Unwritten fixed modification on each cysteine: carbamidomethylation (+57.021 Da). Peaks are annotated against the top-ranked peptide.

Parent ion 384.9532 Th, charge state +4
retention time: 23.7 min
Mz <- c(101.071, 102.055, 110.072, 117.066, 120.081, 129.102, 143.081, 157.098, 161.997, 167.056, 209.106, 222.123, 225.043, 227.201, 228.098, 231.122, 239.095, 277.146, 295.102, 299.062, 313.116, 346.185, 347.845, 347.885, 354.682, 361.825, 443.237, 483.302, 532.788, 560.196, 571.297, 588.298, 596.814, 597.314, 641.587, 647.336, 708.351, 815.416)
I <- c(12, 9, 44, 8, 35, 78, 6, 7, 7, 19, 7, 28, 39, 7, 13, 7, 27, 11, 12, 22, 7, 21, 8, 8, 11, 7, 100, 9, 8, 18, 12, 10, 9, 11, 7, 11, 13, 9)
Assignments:
- y4, 346.185
- y5, 443.237
- y5++, 222.123
- y6, 571.297
- y7, 708.351
- y7++, 354.682
- y11++, 596.814
- y12++, 647.336
- b2, 157.098
- y11-NH3++, 588.298
- a2, 129.102
- Imm-Q, 101.071
- Imm-E, 102.055
- Imm-H, 110.072
- y11++ M+1, 597.314
Likeliest peptide: VGSTENIKHQPGGGR [0.99]
Mods: none
Chemical formula: C63H105N23O22
Monoisotopic mass: 1535.7805 Da
Precursor mass error: +2.1 ppm
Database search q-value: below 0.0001
Order not fixed by the main ion series: V1-G2, E5-K8, G12-R15

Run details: Species listed for the study: Homo sapiens and Mus musculus. Sample details: material: iPSC-derived cardiomyocytes; time: day 39 of differentiation; extract: mitochondria-enriched protein extract. Digestion: trypsin. What were the spectra measured on? Q Exactive.